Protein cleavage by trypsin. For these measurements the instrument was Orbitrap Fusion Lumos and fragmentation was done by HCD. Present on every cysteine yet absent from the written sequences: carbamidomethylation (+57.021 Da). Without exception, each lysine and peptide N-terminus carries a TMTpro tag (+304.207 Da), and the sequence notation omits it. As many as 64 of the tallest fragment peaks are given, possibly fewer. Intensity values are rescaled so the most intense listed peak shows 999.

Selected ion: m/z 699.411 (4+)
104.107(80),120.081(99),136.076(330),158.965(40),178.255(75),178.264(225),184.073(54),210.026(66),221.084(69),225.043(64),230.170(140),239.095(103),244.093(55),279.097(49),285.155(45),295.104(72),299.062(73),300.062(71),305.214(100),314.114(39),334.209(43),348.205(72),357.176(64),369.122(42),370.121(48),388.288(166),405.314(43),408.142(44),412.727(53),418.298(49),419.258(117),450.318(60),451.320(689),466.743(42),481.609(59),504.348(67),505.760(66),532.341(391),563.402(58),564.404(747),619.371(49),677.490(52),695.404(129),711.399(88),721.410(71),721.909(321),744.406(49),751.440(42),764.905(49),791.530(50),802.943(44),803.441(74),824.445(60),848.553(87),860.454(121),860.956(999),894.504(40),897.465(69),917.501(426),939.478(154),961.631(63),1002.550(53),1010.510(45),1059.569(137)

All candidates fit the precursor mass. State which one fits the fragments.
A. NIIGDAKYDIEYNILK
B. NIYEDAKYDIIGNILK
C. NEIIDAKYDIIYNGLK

B (NIYEDAKYDIIGNILK).

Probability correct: 0.99
Fragment matches: 136.08: Imm-Y, 279.10: internal-YD, 285.16: internal-IGN, 305.21: cleaved tag, 408.14: internal-YED, 419.26: b1, 451.32: y1, 504.35: a2, 532.34: b2, 564.40: y2, 619.37: internal-DAK, 677.49: y3, 695.40: b3, 711.40: internal-KYD, 721.91: b7(2+), 791.53: y4, 803.44: b8(2+), 824.45: b4, 848.55: y5, 860.96: b9(2+), 917.50: b10(2+), 939.48: b5, 961.63: y6, 1002.55: b12(2+), 1010.51: b6, 1059.57: b13(2+)